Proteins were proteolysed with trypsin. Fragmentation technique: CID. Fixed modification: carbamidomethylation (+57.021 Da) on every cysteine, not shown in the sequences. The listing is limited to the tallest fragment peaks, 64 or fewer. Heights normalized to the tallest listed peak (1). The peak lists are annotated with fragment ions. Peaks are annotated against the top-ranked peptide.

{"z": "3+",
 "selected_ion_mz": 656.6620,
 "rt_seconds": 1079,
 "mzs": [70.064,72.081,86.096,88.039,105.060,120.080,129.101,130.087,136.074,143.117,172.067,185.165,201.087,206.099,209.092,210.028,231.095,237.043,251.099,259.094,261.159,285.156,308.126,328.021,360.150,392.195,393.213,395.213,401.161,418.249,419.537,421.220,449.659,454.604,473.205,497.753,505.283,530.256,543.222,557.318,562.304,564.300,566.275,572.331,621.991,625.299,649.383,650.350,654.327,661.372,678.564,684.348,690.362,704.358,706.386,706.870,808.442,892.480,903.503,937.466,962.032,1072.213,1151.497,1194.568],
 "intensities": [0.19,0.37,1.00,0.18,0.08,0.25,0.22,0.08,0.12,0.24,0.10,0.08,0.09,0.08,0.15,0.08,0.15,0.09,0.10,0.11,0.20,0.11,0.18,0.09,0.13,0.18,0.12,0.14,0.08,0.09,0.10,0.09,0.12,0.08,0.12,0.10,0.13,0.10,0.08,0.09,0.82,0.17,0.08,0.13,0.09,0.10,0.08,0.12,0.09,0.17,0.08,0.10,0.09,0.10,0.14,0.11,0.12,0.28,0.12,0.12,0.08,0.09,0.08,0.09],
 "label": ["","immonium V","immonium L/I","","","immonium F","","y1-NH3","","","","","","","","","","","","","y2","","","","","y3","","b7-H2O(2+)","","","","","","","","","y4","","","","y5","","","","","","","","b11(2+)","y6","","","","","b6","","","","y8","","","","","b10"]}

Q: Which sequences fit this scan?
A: {"FKSETITEEELVGLMNK": "99%"}

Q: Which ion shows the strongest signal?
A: That's immonium L/I at m/z 86.096, in other words the immonium ion of leucine or isoleucine.

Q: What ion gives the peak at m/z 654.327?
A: Identity of m/z 654.327: b11(2+) - the first 11 residues (FKSETITEEEL), charge 2+.